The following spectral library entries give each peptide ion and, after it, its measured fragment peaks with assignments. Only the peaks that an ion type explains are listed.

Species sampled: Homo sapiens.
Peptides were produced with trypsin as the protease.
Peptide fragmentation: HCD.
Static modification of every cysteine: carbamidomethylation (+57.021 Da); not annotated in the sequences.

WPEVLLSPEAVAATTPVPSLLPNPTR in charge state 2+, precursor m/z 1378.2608
159.092 | 7 "Imm-W"
175.119 | 4 "y1"
199.108 | 4 "internal TP"
213.160 | 3 "internal VL"
227.103 | 23 "internal PE"
244.129 | 3 "internal AAT"
256.145 | 4 "a2"
284.140 | 9 "b2"
298.141 | 5 "internal PEA"
298.176 | 5 "internal LSP"
326.171 | 49 "internal PEV"
373.219 | 8 "y3"
397.206 | 4 "internal PEAV"
411.260 | 7 "internal LLSP"
413.182 | 24 "b3"
439.255 | 34 "internal PEVL"
484.255 | 13 "a4"
512.251 | 27 "b4"
552.340 | 31 "internal PEVLL"
567.293 | 3 "y5-NH3"
584.316 | 53 "y5"
597.340 | 20 "a5"
625.335 | 33 "b5"
639.370 | 17 "internal PEVLLS"
697.401 | 13 "y6"
710.423 | 20 "a6"
738.419 | 39 "b6"
797.454 | 11 "a7"
807.440 | 27 "b7-H2O"
825.450 | 35 "b7"
897.512 | 3 "y8"
966.041 | 3 "y19 2+"
966.534 | 4 "y19 2+ iso1"
994.568 | 49 "y9"
1051.552 | 5 "b9"
1093.634 | 3 "y10"
1122.588 | 8 "b10"
1190.689 | 60 "y11"
1203.647 | 3 "b11-H2O"
1221.653 | 15 "b11"
1291.739 | 26 "y12"
1363.739 | 6 "b13"
1369.253 | 8 "precursor-H2O 2+"
1392.788 | 31 "y13"
1463.821 | 32 "y14"
1534.860 | 53 "y15"
1547.828 | 4 "b15-H2O"
1565.827 | 3 "b15"
1566.831 | 3 "b15 iso1"
1633.929 | 18 "y16"
1704.968 | 11 "y17"
1761.948 | 5 "b17"
1833.995 | 5 "y18"
1931.069 | 100 "y19"
2018.110 | 51 "y20"
2131.190 | 19 "y21"
2172.182 | 3 "b21"
2244.282 | 9 "y22"
ID confidence: 0.99

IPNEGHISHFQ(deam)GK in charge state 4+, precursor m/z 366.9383
110.072 | 69 "Imm-H"
120.082 | 54 "Imm-F"
129.103 | 61 "y1-H2O"
130.087 | 32 "y1-NH3"
147.114 | 24 "y1"
167.094 | 9 "y3 2+"
184.109 | 11 "internal PN-CO"
186.125 | 24 "y2-H2O"
187.108 | 8 "y2-NH3"
195.089 | 28 "internal GH"
197.105 | 5 "internal SH-CO"
204.135 | 100 "y2"
207.088 | 6 "internal SH-H2O"
212.104 | 47 "internal PN"
216.099 | 6 "internal NE-CO"
225.100 | 30 "internal SH"
226.083 | 6 "internal NE-H2O"
240.628 | 5 "y4 2+"
244.094 | 18 "internal NE"
277.120 | 7 "internal FQ(deam)"
285.135 | 7 "internal HF"
306.120 | 5 "internal EGH-H2O"
309.157 | 8 "y5 2+"
315.167 | 39 "y3-H2O"
324.132 | 25 "internal EGH"
333.178 | 32 "y3"
338.668 | 56 "y12 4+"
338.918 | 21 "y12 4+ iso1"
341.146 | 9 "internal PNE"
352.674 | 22 "y6 2+"
372.169 | 26 "internal SHF"
409.216 | 19 "y7 2+"
438.175 | 28 "internal NEGH"
451.221 | 86 "y12 3+"
477.747 | 33 "y8 2+"
480.247 | 64 "y4"
501.211 | 8 "internal SHFQ(deam)"
506.253 | 38 "y9 2+"
535.227 | 75 "internal PNEGH"
561.774 | 40 "y10-H2O 2+"
570.777 | 32 "y10 2+"
617.305 | 33 "y5"
618.795 | 11 "y11-H2O 2+"
619.288 | 44 "y11-NH3 2+"
627.801 | 91 "y11 2+"
648.313 | 7 "b6"
686.335 | 6 "y6-H2O"
704.339 | 92 "y6"
817.419 | 43 "y7"
1011.501 | 21 "y9"
ID confidence: 0.99